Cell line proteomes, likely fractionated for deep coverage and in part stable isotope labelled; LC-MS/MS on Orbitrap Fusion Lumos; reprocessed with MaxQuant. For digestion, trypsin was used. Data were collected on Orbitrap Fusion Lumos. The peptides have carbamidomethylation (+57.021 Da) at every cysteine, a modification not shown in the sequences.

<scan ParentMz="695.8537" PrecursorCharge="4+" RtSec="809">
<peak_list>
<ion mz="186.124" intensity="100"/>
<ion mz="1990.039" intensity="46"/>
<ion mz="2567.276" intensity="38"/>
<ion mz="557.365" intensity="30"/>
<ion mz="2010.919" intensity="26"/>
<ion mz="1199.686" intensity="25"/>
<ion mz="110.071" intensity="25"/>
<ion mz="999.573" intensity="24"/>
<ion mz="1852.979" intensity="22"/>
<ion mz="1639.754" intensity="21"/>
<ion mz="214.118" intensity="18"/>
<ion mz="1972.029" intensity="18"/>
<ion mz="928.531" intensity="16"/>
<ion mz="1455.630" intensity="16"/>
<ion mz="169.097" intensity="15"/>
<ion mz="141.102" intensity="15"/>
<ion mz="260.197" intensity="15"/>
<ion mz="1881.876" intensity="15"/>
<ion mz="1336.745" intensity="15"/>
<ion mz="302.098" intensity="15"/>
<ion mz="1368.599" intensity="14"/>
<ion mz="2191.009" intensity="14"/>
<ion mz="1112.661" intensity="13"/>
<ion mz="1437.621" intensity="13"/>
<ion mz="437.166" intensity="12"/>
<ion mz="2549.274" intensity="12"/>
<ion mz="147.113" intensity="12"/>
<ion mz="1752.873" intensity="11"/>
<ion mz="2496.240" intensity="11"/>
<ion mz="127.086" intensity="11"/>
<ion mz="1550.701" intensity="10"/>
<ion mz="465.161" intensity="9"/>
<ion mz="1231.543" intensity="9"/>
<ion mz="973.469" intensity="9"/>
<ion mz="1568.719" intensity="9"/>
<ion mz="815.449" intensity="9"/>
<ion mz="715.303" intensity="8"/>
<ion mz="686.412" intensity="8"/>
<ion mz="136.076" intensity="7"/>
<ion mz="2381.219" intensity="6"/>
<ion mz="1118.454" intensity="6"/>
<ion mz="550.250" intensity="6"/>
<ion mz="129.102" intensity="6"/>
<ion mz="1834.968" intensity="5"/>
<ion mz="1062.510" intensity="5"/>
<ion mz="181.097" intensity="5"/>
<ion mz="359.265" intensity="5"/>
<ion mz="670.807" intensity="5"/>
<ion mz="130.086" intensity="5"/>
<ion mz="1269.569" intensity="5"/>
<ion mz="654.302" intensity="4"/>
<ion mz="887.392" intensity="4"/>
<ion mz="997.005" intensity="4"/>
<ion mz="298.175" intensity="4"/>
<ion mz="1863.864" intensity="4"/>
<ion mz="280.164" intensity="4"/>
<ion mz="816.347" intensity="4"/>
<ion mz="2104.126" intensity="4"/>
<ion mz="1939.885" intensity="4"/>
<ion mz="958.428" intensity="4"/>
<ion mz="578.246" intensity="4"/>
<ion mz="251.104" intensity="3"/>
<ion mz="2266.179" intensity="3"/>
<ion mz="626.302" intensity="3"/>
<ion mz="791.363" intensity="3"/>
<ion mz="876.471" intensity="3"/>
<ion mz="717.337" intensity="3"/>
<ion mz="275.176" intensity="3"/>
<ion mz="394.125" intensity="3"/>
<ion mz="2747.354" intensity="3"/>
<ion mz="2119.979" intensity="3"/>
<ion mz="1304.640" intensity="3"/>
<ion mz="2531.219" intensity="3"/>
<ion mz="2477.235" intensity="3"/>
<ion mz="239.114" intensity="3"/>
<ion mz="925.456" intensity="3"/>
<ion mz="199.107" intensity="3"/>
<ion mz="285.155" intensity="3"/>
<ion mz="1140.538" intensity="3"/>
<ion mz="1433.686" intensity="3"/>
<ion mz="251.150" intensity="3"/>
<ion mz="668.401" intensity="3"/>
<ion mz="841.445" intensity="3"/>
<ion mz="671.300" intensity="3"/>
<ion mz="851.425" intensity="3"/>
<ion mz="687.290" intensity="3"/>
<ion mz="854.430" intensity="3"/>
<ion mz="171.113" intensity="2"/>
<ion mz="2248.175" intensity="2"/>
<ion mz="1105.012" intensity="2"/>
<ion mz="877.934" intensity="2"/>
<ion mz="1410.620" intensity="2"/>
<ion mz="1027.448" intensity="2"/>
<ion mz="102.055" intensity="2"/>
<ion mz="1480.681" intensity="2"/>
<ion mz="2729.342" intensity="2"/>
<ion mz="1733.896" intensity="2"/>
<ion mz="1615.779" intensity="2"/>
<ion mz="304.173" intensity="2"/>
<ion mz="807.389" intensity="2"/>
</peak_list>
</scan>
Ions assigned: 147.113 [y1]; 260.197 [y2]; 359.265 [y3]; 557.365 [y5]; 686.412 [y6]; 815.449 [y7]; 928.531 [y8]; 999.573 [y9]; 1112.661 [y10]; 1199.686 [y11]; 1336.745 [y12]; 876.471 [y16^2+]; 1852.979 [y17]; 1990.039 [y18]; 2266.179 [y20]; 2381.219 [y21]; 2496.240 [y22]; 2567.276 [y23]; 214.118 [b2]; 285.155 [b3]; 791.363 [b7]; 129.102 [y1-H2O]; 130.086 [y1-NH3]; 668.401 [y6-H2O]; 1834.968 [y17-H2O]; 1972.029 [y18-H2O]; 2248.175 [y20-H2O]; 2549.274 [y23-H2O]; 186.124 [a2]; 171.113 [int. VA]; 181.097 [int. PT-H2O]; 199.107 [int. PT]; 239.114 [int. HT]; 251.150 [int. IH]; 280.164 [int. PTV-H2O]; 298.175 [int. PTV]; 302.098 [int. ADD]; 394.125 [int. DDY]; 465.161 [int. ADDY]; 102.055 [Imm-E]; 110.071 [Imm-H]; 136.076 [Imm-Y]
Top hit: NVADDYIHTAACLHSLALEEPTVIK
Match confidence: 99%
Other candidates: -
Mods: only the fixed ones
Chemical formula: C122H194N32O40S
Bonds covered: 18 of 24
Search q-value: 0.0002
Measured neutral mass: 2779.386 Da
Residues the ladder does not order: N1-V2, Y6-I7, A10-L13, P21-T22